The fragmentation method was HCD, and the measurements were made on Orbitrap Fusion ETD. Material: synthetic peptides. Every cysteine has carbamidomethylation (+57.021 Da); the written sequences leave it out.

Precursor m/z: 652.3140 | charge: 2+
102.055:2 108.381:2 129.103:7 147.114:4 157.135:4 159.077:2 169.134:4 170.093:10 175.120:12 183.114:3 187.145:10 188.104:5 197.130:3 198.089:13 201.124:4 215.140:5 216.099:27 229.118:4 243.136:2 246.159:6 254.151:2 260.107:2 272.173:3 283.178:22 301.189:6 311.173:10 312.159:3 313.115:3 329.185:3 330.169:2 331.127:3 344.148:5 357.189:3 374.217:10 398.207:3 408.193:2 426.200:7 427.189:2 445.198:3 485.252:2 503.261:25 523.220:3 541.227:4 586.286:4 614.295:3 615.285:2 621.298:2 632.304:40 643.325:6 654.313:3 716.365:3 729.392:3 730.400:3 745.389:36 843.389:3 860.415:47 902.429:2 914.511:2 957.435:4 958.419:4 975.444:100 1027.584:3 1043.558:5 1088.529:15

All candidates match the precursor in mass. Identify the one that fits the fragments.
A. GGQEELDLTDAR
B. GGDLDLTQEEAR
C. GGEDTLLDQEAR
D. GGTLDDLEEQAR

The answer is D. b and y ions that find a matching peak: 3 for A, 3 for B, 3 for C and 11 for D.

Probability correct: 99%
Labelled peaks: 102.055 immonium E | 159.077 internal GT | 175.120 y1 | 187.145 internal TL-CO | 188.104 a3 | 197.130 internal TL-H2O | 198.089 b3-H2O | 201.124 internal LD-CO | 215.140 internal TL | 216.099 b3 | 229.118 internal LD | 243.136 internal LE | 246.159 y2 | 301.189 a4 | 311.173 b4-H2O | 312.159 internal TLD-H2O | 329.185 b4 | 330.169 internal TLD | 344.148 internal LDD | 357.189 y3-NH3 | 374.217 y3 | 426.200 b5-H2O | 445.198 internal TLDD | 485.252 y4-H2O | 503.261 y4 | 541.227 b6-H2O | 586.286 y10-H2O++ | 614.295 y5-H2O | 632.304 y5 | 654.313 b7-H2O | 745.389 y6 | 843.389 y7-NH3 | 860.415 y7 | 957.435 y8-H2O | 958.419 y8-NH3 | 975.444 y8 | 1088.529 y9